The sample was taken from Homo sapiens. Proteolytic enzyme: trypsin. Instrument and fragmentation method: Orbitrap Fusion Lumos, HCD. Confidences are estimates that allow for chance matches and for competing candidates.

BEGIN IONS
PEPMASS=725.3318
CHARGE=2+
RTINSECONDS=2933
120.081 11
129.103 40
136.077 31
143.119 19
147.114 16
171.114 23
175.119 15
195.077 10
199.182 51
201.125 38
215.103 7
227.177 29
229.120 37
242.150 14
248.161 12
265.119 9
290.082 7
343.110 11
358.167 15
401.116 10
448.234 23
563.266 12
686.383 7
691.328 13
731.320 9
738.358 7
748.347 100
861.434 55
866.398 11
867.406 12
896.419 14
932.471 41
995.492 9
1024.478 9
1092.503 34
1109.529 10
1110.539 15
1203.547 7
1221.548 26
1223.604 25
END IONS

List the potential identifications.
VEEC(cam)ALGQDLC(cam)R
Confidence: 0.99
Competing matches: none close

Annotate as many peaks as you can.
175.119: y1
448.234: y3
563.266: y4
691.328: y5
748.347: y6
861.434: y7
932.471: y8
1092.503: y9
1221.548: y10
229.120: b2
358.167: b3
731.320: y6-NH3
1203.547: y10-H2O
201.125: a2
143.119: internal-LG-CO
171.114: internal-LG
242.150: internal-ALG
290.082: internal-EC(cam)

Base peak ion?
Identity of m/z 748.347: y6 - the last 6 residues (GQDLCR), charge 1+.